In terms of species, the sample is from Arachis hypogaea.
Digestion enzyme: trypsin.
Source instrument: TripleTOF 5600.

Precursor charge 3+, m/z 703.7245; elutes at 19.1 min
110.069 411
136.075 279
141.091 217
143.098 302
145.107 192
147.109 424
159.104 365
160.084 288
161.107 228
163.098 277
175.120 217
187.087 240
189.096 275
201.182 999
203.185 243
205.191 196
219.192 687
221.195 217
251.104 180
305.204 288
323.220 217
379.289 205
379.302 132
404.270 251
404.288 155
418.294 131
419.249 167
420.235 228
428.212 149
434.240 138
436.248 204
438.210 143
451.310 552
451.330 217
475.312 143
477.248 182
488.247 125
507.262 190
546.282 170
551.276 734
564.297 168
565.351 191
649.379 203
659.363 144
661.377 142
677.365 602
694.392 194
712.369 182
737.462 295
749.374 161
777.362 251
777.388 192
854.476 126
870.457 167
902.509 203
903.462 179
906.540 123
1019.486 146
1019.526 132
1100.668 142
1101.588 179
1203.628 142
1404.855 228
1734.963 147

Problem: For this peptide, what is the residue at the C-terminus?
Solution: Lysine, symbol K.

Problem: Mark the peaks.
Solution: y1 +K(+304.21) at 451.310 | y2 +N at 565.351 | y3 +E at 694.392 | y5 +VI at 906.540 | b1 +(+304.21)-D at 420.235 | b2 +G at 477.248 | b4 +SI at 677.365 | b6 +PE at 903.462

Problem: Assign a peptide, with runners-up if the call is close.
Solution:
1) (+304.21)-DGSIPEAGTAVIENK(+304.21) [very high, 99%]